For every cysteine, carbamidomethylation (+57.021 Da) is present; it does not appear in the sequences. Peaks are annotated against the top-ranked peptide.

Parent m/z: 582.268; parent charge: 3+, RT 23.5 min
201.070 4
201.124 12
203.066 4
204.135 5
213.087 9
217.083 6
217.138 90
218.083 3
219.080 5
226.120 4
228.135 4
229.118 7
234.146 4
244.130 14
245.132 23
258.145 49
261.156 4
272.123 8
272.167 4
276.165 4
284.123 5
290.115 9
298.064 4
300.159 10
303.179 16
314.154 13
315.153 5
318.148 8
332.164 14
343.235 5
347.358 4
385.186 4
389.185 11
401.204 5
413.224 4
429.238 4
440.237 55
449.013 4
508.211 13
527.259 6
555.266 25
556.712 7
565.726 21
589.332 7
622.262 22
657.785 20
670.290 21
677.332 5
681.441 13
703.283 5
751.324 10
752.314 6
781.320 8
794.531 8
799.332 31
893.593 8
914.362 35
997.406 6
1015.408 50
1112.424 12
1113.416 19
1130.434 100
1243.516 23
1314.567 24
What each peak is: 1130.434 y9; 217.138 a2; 440.237 y3; 1015.408 y8; 258.145 internal SVA; 914.362 y7; 799.332 y6; 555.266 y4; 1314.567 y11; 245.132 b2; 1243.516 y10; 622.262 y10++; 670.290 y5; 565.726 y9++; 657.785 y11++; 1113.416 y9-NH3; 303.179 y2; 332.164 b3; 314.154 b3-H2O; 508.211 y8++; 201.124 internal ID-CO; 1112.424 y9-H2O; 389.185 internal MSVA; 318.148 internal MSV; 781.320 y6-H2O; 229.118 internal ID; 556.712 y9-H2O++; 997.406 y8-H2O; 217.083 internal DT; 219.080 internal MS; 401.204 internal AIDT; 413.224 b4-H2O; 201.070 internal MS-H2O
Top hit: IMSVAIDTDEDDHQR
Conf.: firm, 99%
Modified residues: none
Calculated mass: 1743.7734 Da
Explained intensity: 80%
Bond coverage: 12 of 14
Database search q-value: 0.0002
Organism: Galleria mellonella
Observed mass: 1743.782 Da

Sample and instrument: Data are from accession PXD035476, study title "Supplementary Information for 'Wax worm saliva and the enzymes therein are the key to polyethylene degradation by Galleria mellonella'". The sample was obtained from Galleria mellonella. Saliva diluted in Tris-Cl/NaCl/DTT/glycerol buffer; tryptic peptides separated on Easy-nLC 1000 with PepMap C18 (15 cm), 60 min gradient; Q Exactive HF, data-dependent top-15 HCD, positive mode; Sequest/Proteome Discoverer search. Conditions of this sample: material: saliva; time: larva; medium: beeswax. Digestion protease: trypsin. Spectrometer: Q Exactive HF.